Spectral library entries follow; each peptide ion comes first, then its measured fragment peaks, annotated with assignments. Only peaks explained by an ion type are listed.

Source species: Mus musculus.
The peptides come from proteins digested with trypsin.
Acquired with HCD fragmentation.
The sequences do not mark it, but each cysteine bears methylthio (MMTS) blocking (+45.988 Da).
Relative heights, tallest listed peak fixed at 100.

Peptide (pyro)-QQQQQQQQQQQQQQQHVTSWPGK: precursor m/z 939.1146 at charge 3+
147.113|6 y(1)
204.134|12 y(2)
212.103|6 a(2)
222.087|5 b(2)-18
240.098|47 b(2)
257.124|37 internal QQ
283.177|8 y(3)-18
301.187|100 y(3)
350.145|4 b(3)-18
351.130|19 b(3)-17
368.156|67 b(3)
385.182|28 internal QQQ
478.205|4 b(4)-18
479.188|15 b(4)-17
487.266|11 y(4)
496.214|31 b(4)
513.242|11 internal QQQQ
574.299|8 y(5)
607.246|12 b(5)-17
624.273|23 b(5)
675.345|19 y(6)
703.842|5 y(12)-17^2
704.350|6 y(12)-17^2+i
735.307|7 b(6)-17
752.329|14 b(6)
767.876|8 y(13)-17^2
774.416|7 y(7)
776.387|4 y(13)^2
831.906|8 y(14)-17^2
880.389|7 b(7)
895.936|8 y(15)-17^2
904.445|5 y(15)^2
911.472|12 y(8)
959.959|9 y(16)-17^2
968.475|4 y(16)^2
1008.458|5 b(8)
1023.501|7 y(17)-18^2
1023.997|9 y(17)-17^2
1039.532|5 y(9)
1088.023|7 y(18)-17^2
1152.049|6 y(19)-17^2
1167.592|6 y(10)
1295.644|5 y(11)
Reliability: 0.99

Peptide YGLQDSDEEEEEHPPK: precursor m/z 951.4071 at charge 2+
221.092|10 b(2)
244.165|23 y(2)
334.176|9 b(3)
341.218|100 y(3)
478.278|8 y(4)
577.261|7 b(5)
775.819|6 y(13)-18^2
776.311|20 y(13)-17^2
865.410|6 y(7)
994.447|6 y(8)
1123.488|11 y(9)
1238.512|7 y(10)
1325.552|34 y(11)
1440.581|43 y(12)
1561.592|18 b(13)
Reliability: 0.99

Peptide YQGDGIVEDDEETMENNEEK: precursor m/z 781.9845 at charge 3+
147.113|10 y(1)
201.124|7 internal VE-28
205.100|13 internal TM-28
229.118|10 internal VE
231.062|9 internal DD
233.096|7 internal TM
245.077|17 internal ED
258.145|9 y(2)-18
259.093|7 internal EE
275.104|8 b(2)-17
276.156|13 y(2)
292.129|25 b(2)
342.094|13 internal EDD-18
343.161|13 internal GDGI
358.137|9 internal ENN
360.103|19 internal EDD
387.186|11 y(3)-18
405.199|8 y(3)
459.176|10 internal VEDD
464.177|13 b(4)
489.148|9 internal EDDE
519.241|19 y(4)
616.268|15 b(6)-18
617.258|10 b(6)-17
633.283|47 y(5)
705.358|7 a(7)
733.350|26 b(7)
744.316|18 y(6)-18
745.306|12 y(6)-17
762.326|100 y(6)
862.395|12 b(8)
893.366|79 y(7)
977.393|14 y(8)-17
994.414|89 y(8)
1092.451|15 b(10)
1105.446|18 y(9)-18
1123.458|42 y(9)
1221.497|16 b(11)
1234.483|9 y(10)-18
1252.497|14 y(10)
1350.527|12 b(12)
1367.533|8 y(11)
1433.563|11 b(13)-18
1465.537|8 y(12)-17
1482.544|11 y(12)
1593.594|8 y(13)-18
Reliability: 0.99

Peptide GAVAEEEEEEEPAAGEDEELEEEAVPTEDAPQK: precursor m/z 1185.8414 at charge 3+
171.113|2 internal AV
201.087|3 internal AE
226.119|9 internal PQ
228.134|3 b(3)
241.082|7 internal EE-18
245.077|4 internal ED
259.093|12 internal EE
312.120|2 internal AEE-18
330.129|6 internal AEE
354.214|3 y(3)-18
355.197|3 y(3)-17
370.124|6 internal EEE-18
372.224|42 y(3)
374.119|4 internal EDE
388.135|7 internal EEE
410.203|2 b(5)-18
426.198|3 internal PAAGE
443.178|7 internal PTED
443.222|3 y(8)^2
443.261|17 y(4)
459.173|4 internal AEEE
514.214|10 internal PTEDA
541.226|8 internal PAAGED
557.257|6 b(6)
558.288|5 y(5)
686.300|6 b(7)
788.375|3 y(7)
815.342|8 b(8)
867.422|6 y(8)-18
885.430|100 y(8)
944.386|7 b(9)
984.499|18 y(9)
1055.421|2 b(10)-18
1055.537|9 y(10)
1073.424|8 b(10)
1202.465|12 b(11)
1299.529|8 b(12)
1313.623|5 y(12)
1352.548|3 b(13)-18
1370.563|8 b(13)
1371.571|9 b(13)+i
1441.595|4 b(14)
Reliability: 0.99